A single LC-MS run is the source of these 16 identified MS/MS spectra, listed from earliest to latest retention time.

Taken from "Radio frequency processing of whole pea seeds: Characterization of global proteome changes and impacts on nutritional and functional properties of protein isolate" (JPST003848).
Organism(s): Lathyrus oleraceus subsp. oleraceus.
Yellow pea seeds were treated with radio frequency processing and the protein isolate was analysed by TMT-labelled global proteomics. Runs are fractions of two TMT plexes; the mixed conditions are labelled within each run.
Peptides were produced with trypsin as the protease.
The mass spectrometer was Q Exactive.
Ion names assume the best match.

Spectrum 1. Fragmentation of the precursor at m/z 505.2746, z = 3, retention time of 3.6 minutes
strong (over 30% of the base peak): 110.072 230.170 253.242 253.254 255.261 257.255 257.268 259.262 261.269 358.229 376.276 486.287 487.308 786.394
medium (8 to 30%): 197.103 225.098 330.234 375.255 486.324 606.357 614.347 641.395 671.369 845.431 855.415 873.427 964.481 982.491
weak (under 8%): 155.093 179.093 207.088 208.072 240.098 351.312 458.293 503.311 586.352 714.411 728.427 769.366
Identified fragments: y1 376.276, y3 641.395, y4 728.427, b1 358.229, b2 486.287, b3 614.347, b4 671.369, b5 786.394, b6 873.427, y2-18 486.324, y2-17 487.308, b5-17 769.366, b6-18 855.415, a1 330.234, a2 458.293, a3 586.352, a6 845.431, int. SH-28 197.103, int. SH-18 207.088, int. SH 225.098, imm H 110.072, tag ion 230.170
Call: (+229.16)-QQQGDSHQK(+229.16)
Match probability: 0.99
Other candidates: none

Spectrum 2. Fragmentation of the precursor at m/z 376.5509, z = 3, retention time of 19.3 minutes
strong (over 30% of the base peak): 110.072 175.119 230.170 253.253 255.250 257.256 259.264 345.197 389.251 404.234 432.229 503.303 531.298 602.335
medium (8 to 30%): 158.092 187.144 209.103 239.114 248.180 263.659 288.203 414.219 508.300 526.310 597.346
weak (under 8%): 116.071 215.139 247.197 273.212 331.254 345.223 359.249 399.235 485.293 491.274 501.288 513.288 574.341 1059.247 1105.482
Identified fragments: y1 175.119, y2 288.203, y3 389.251, y4 526.310, y4^2 263.659, y5 597.346, b1 345.197, b2 432.229, b3 531.298, b4 602.335, y1-17 158.092, y4-18 508.300, b2-18 414.219, b3-18 513.288, a2 404.234, a3 503.303, a4 574.341, int. TL-28 187.144, int. AH 209.103, int. TL 215.139, int. HT 239.114, imm H 110.072, tag ion 230.170
Call: (+229.16)-DSVAHTLR
Match probability: 0.99
Other candidates: none

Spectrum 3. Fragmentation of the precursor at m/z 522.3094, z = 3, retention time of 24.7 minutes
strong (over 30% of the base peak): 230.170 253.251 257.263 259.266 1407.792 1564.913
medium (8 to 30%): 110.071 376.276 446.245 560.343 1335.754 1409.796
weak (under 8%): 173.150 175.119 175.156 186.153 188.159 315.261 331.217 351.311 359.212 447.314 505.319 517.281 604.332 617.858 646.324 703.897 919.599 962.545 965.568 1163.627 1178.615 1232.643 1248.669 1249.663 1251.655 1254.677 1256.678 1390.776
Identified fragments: y1 376.276, y2 505.319, y4 919.599, y6^2 560.343, y7^2 617.858, b1 331.217, b2 446.245, b3 517.281, b4 646.324, parent 1564.913, tag ion 230.170
Call: (+229.16)-TDAEGK(+229.16)EK(+229.16)
Match probability: 0.90
Other candidates: none

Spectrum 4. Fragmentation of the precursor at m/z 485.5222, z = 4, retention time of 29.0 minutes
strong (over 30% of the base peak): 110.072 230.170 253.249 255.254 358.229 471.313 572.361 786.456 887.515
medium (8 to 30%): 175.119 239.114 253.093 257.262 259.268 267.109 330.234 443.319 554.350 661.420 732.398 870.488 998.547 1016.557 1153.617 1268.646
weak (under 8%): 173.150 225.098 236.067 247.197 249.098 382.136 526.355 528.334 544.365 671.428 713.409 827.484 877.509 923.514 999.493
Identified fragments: y1 175.119, y3 661.420, y5 887.515, y6 1016.557, y7 1153.617, y8 1268.646, b1 358.229, b2 471.313, b3 572.361, b4 671.428, b5 786.456, b6 923.514, y5-17 870.488, y6-18 998.547, b3-18 554.350, a1 330.234, a2 443.319, a3 544.365, int. DH-28 225.098, int. HE-28 239.114, int. HE-18 249.098, int. DH 253.093, int. HE 267.109, int. DHE 382.136, imm H 110.072, tag ion 230.170
Call: (+229.16)-QLTVDHEPEK(+229.16)ER
Match probability: 0.99
Other candidates: none

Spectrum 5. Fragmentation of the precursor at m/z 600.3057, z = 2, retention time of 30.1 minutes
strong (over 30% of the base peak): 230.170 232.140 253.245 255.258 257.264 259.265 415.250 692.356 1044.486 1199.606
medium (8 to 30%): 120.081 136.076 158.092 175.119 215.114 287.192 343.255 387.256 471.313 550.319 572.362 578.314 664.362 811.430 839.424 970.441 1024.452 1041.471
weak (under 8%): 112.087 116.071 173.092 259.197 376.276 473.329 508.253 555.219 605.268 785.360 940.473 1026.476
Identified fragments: y1 175.119, y2 232.140, y4 508.253, y6 785.360, b1 287.192, b2 415.250, b3 578.314, b4 692.356, b5 839.424, y1-17 158.092, y2-17 215.114, y5-17 605.268, a1 259.197, a2 387.256, a3 550.319, a4 664.362, a5 811.430, parent 1199.606, imm R-17 112.087, imm F 120.081, imm Y 136.076, tag ion 230.170
Call: (+229.16)-GQYNFEGR
Match probability: 0.99
Other candidates: none

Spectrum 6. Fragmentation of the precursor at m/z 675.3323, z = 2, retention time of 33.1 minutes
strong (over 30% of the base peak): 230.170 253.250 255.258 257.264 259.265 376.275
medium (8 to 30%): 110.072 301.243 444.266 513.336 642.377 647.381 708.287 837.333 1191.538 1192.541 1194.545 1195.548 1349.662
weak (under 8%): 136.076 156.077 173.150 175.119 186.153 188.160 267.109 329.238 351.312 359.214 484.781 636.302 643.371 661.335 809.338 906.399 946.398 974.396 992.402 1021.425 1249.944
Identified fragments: y1 376.275, y2 513.336, y3 642.377, y5 906.399, y6 1021.425, b1 329.238, b2 444.266, b4 708.287, b5 837.333, b6 974.396, a1 301.243, a5 809.338, a6 946.398, parent 1349.662, imm H 110.072, tag ion 230.170
Call: [+229.1629]-VDC[+45.9877]DEHK[+229.1629]
Match probability: 0.90
Other candidates: none

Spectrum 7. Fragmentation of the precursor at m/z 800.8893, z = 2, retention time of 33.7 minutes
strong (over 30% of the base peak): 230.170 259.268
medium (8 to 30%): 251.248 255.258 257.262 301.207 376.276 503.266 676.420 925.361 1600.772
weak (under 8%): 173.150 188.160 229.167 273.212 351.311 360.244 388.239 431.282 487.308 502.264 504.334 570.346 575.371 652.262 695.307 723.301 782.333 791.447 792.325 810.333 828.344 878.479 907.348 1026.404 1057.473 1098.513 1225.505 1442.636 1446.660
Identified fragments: y1 376.276, y2 504.334, y3 575.371, y4 676.420, y5 791.447, y6 878.479, y8 1098.513, b1 301.207, b2 388.239, b3 503.266, b4 652.262, b5 723.301, b6 810.333, b7 925.361, b8 1026.404, b10 1225.505, y2-17 487.308, b6-18 792.325, b7-18 907.348, a1 273.212, a2 360.244, a5 695.307, a6 782.333, parent 1600.772, tag ion 230.170
Call: [+229.1629]-ASDC[+45.9877]ASDTAQK[+229.1629]
Match probability: 0.90
Other candidates: none

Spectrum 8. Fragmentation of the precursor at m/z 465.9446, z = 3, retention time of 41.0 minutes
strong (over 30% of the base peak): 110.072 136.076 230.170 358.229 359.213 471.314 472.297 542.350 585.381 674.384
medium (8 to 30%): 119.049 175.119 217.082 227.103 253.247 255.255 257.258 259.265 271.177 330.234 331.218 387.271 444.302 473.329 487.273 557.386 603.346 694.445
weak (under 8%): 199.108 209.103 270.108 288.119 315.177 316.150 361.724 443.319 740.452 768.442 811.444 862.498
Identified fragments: y1 175.119, y3 387.271, y5 603.346, y6 674.384, y7 811.444, b1 359.213, b2 472.297, b3 585.381, b4^2 361.724, y2-17 271.177, b6-18 862.498, a1 331.218, a2 444.302, a3 557.386, int. HA 209.103, int. SE 217.082, int. ASE-18 270.108, int. ASE 288.119, int. SEV 316.150, imm H 110.072, tag ion 230.170
Call: (+229.16)-EILHASEVIR
Match probability: 0.99
Other candidates: none

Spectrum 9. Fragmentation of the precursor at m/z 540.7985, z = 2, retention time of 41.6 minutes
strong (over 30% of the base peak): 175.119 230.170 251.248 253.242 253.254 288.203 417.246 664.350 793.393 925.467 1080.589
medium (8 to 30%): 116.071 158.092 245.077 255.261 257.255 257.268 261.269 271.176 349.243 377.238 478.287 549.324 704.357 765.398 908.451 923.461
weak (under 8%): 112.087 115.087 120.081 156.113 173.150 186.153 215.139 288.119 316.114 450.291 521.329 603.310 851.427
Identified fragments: y1 175.119, y2 288.203, y3 417.246, y5 603.310, y6 704.357, b1 377.238, b2 478.287, b3 549.324, b4 664.350, b5 793.393, y1-17 158.092, y2-17 271.176, a1 349.243, a2 450.291, a3 521.329, a5 765.398, parent 1080.589, int. DE 245.077, int. TAD 288.119, int. ADE 316.114, imm R-17 112.087, imm F 120.081, tag ion 230.170
Call: (+229.16)-FTADELR
Match probability: 0.99
Other candidates: none

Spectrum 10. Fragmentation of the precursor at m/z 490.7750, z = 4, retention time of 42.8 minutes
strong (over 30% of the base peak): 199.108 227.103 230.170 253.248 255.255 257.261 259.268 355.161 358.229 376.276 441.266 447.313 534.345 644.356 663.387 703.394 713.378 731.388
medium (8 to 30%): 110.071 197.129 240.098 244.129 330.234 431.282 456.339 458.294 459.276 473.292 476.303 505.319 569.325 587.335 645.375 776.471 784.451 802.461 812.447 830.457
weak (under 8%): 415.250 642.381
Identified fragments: y1 376.276, y2 447.313, y3 534.345, y4 663.387, y5 776.471, b1 358.229, b2 459.276, b3 587.335, b4 644.356, b5 731.388, b6 830.457, y4-18 645.375, b2-18 441.266, b3-18 569.325, b5-18 713.378, b6-18 812.447, a1 330.234, a2 431.282, a5 703.394, a6 802.461, int. VP 197.129, int. PE-28 199.108, int. PE 227.103, int. GSV 244.129, int. PEQ 355.161, tag ion 230.170
Call: (+229.16)-QTQGSVPEQLESAK(+229.16)
Match probability: 0.99
Other candidates: none

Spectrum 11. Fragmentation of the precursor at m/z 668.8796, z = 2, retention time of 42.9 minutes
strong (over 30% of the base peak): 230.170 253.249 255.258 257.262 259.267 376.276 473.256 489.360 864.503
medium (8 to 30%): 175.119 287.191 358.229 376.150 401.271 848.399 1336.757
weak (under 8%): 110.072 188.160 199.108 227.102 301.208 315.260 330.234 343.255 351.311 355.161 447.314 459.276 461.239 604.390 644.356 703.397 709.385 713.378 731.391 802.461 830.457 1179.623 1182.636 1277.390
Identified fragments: y1 376.276, y2 489.360, y3 604.390, y5 864.503, b1 287.191, b2 358.229, b3 473.256, b6 848.399, a2 330.234, parent 1336.757, int. DPY 376.150, tag ion 230.170
Call: (+229.16)-GADPYDIK(+229.16)
Match probability: 0.99
Other candidates: none

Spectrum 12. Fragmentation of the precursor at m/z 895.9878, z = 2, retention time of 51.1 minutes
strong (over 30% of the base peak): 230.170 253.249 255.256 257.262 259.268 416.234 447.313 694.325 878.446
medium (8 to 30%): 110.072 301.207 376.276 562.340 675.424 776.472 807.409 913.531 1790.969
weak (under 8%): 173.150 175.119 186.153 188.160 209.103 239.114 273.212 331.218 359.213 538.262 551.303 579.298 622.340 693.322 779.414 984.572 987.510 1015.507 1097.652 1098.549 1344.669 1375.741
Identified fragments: y1 376.276, y2 447.313, y3 562.340, y4 675.424, y5 776.472, y6 913.531, y7 984.572, y8 1097.652, y10 1375.741, b1 301.207, b2 416.234, b3 579.298, b4 694.325, b5 807.409, b6 878.446, b7 1015.507, b10 1344.669, b8-18 1098.549, a1 273.212, a3 551.303, a5 779.414, a7 987.510, parent 1790.969, int. AH 209.103, int. HT 239.114, imm H 110.072, tag ion 230.170
Call: (+229.16)-ADYDIAHTLDAK(+229.16)
Match probability: 0.99
Other candidates: none

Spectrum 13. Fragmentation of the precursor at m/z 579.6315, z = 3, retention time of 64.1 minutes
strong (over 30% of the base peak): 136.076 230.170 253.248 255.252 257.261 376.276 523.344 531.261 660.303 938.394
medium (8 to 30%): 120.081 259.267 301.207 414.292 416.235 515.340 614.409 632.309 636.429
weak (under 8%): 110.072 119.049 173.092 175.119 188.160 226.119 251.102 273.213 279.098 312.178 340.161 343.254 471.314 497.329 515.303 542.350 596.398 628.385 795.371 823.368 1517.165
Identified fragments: y1 376.276, y2 523.344, y3 636.429, b1 301.207, b2 416.235, b3 531.261, b4 660.303, b5 823.368, b6 938.394, a1 273.213, a4 632.309, a5 795.371, int. YD-28 251.102, int. YD 279.098, imm F 120.081, imm Y 136.076, tag ion 230.170
Call: (+229.16)-ADDEYDYLFK(+229.16)
Match probability: 0.99
Other candidates: none

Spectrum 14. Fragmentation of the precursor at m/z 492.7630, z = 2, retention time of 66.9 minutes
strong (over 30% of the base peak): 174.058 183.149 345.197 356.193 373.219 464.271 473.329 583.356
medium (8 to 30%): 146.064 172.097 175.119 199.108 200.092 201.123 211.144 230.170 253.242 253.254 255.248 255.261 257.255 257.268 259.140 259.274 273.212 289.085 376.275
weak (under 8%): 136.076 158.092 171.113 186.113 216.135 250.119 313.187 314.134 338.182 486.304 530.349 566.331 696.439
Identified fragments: y1 175.119, y3 373.219, y4 486.304, y5 583.356, y6 696.439, b1 174.058, b2 289.085, y1-17 158.092, y2-17 259.140, y3-17 356.193, y5-17 566.331, a1 146.064
Call: (+42.01)-MDIPIPTR
Match probability: 0.99
Other candidates: none

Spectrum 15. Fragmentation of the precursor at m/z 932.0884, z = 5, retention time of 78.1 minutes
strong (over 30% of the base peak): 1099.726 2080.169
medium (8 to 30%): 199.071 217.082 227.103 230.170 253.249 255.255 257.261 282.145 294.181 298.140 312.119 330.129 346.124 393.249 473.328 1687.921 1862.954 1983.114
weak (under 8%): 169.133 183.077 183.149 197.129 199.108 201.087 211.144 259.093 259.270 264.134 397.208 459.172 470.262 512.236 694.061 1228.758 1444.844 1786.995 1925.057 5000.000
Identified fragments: y2 473.328, y6 1099.726, y7 1228.758, y9 1444.844, y11 1687.921, y12 1786.995, y14 1983.114, y15 2080.169, y15^3 694.061, b2 201.087, b3 330.129, b4 459.172, b2-18 183.077, b3-18 312.119, int. PV-28 169.133, int. PI-28 183.149, int. PV 197.129, int. SE-18 199.071, int. PT 199.108, int. PI 211.144, int. SE 217.082, int. EP 227.103, int. EE 259.093, int. PPV 294.181, int. PEA 298.140, int. SEE 346.124, int. PPVV 393.249, int. PEAV 397.208, int. PTTVA 470.262, int. PEAVD 512.236, tag ion 230.170
Call: (+42.01)-ASEEPTTVAVEQPIVEEPEAVDTLPPVVNESEEPTAK(+229.16)PK(+229.16)
Match probability: 0.90
Other candidates: none

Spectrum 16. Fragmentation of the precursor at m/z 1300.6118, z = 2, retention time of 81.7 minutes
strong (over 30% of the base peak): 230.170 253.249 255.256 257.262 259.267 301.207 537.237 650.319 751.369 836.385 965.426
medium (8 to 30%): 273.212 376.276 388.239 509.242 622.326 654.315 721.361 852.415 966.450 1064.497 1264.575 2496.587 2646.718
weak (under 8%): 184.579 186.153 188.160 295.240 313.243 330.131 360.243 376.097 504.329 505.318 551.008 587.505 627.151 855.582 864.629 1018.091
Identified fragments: y1 376.276, y2 505.318, y3 654.315, y4 751.369, y5 852.415, y6 966.450, b1 301.207, b2 388.239, b3 537.237, b4 650.319, b5 721.361, b6 836.385, b7 965.426, b8 1064.497, b10 1264.575, a1 273.212, a2 360.243, a3 509.242, a4 622.326, int. AEE 330.131, int. PC[+45.9877]E 376.097, tag ion 230.170
Call: [+229.1629]-ASC[+45.9877]LADEVAEEIQNTPC[+45.9877]EK[+229.1629]
Match probability: 0.90
Other candidates: none